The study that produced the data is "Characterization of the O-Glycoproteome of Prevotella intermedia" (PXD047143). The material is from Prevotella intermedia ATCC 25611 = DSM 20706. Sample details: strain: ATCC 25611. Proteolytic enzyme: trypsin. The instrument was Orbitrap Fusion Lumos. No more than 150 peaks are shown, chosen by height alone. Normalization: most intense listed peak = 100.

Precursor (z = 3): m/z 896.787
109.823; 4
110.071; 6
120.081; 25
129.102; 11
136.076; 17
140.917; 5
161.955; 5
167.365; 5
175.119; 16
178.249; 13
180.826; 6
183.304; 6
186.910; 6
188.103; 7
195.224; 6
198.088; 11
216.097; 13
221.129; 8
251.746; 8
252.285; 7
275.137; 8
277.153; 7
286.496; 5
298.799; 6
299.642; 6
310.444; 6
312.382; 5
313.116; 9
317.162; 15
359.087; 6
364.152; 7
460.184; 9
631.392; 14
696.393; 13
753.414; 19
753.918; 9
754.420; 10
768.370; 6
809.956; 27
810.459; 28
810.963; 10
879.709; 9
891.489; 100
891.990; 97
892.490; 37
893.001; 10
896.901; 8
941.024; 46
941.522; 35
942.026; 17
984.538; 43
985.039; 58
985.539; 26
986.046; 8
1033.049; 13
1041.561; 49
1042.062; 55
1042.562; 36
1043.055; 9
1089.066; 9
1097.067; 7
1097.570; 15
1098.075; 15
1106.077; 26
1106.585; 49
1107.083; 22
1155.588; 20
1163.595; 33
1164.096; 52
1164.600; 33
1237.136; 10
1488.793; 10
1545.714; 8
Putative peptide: GGTFDENSVYINNVEVYRPFLVR (0.99)
Calculated mass: 2687.3344 Da; Intensity explained: 83%; Cleavages seen: 12 of 22; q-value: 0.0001; Precursor neutral mass: 2687.339 Da
Ion assignments: 891.489 = y14^2+, 891.990 = y14^2+ isotope, 985.039 = y16^2+ isotope, 1042.062 = y17^2+ isotope, 1164.096 = y19^2+ isotope, 1041.561 = y17^2+, 1106.585 = y18^2+ isotope, 941.024 = y15^2+, 984.538 = y16^2+, 892.490 = y14^2+ 2nd isotope, 1042.562 = y17^2+ 2nd isotope, 941.522 = y15^2+ isotope, 1163.595 = y19^2+, 1164.600 = y19^2+ 2nd isotope, 810.459 = y13^2+ isotope, 809.956 = y13^2+, 1106.077 = y18^2+, 985.539 = y16^2+ 2nd isotope, 120.081 = imm. F, 1107.083 = y18^2+ 2nd isotope, 753.414 = y12^2+, 942.026 = y15^2+ 2nd isotope, 136.076 = imm. Y, 175.119 = y1, 1097.570 = y18-17^2+, 1098.075 = y18-17^2+ isotope, 631.392 = y5, 216.097 = b3, 1033.049 = y17-17^2+, 696.393 = y11^2+, 198.088 = b3-18, 754.420 = y12^2+ 2nd isotope, 1488.793 = y12-17, 810.963 = y13^2+ 2nd isotope, 1237.136 = y20^2+, 460.184 = b5-18, 753.918 = y12^2+ isotope, 1043.055 = y17^2+ 3rd isotope, 986.046 = y16^2+ 3rd isotope, 364.152 = int(TFD), 1097.067 = y18-18^2+, 188.103 = a3, 277.153 = int(YI)